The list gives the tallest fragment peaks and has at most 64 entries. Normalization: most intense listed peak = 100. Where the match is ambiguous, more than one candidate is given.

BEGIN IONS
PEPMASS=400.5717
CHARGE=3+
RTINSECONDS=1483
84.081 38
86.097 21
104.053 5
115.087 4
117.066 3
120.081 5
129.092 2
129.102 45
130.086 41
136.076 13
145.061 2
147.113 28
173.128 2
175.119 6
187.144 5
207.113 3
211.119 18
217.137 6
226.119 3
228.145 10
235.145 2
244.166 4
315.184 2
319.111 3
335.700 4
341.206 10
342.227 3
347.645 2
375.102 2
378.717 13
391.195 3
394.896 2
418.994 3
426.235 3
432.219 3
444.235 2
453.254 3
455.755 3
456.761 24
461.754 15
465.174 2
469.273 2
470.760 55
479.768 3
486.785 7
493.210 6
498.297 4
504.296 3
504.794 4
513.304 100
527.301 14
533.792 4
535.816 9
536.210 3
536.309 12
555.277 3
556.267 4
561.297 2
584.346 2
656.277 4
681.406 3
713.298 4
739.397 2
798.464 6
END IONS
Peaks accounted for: y1 +K (147.113), y8²⁺ (486.785), b2 +AR (228.145), b4 +PQ (453.254), b6²⁺ +FR (378.717), b8²⁺ +PS (470.760), b9²⁺ +I (527.301), y1-H2O (129.102), y1-NH3 (130.086), b2-NH3 (211.119), b6-NH3 (739.397), b8-H2O²⁺ (461.754), prec-NH3³⁺ (394.896), immonium K-NH3 (84.081), immonium L/I (86.097), immonium F (120.081)
Assignment: ARPQFRPSIK
Certainty: 99%
Mods: none
Elemental formula: C54H90N18O13
Error: -0.2 ppm
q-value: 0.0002
From protein: HECT domain E3 ubiquitin protein ligase 4 (Hectd4, E9Q2E4)
Protein's organism: Mus musculus
Observed mass: 1198.693 Da
Order not fixed by the main ion series: A1-R2, P3-Q4, F5-R6, P7-S8

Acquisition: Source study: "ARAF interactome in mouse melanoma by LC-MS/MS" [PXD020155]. Sample species: Mus musculus. Recorded for this sample: strain: NRAS-mutated mouse melanoma cells; material: cultured melanoma cells; medium: HAM F-12 with 10% fetal bovine serum; extract: anti-ARAF immunoprecipitation, on-bead tryptic digest. Peptides were produced with trypsin as the protease. Fragmentation: HCD; instrument: Q Exactive HF-X.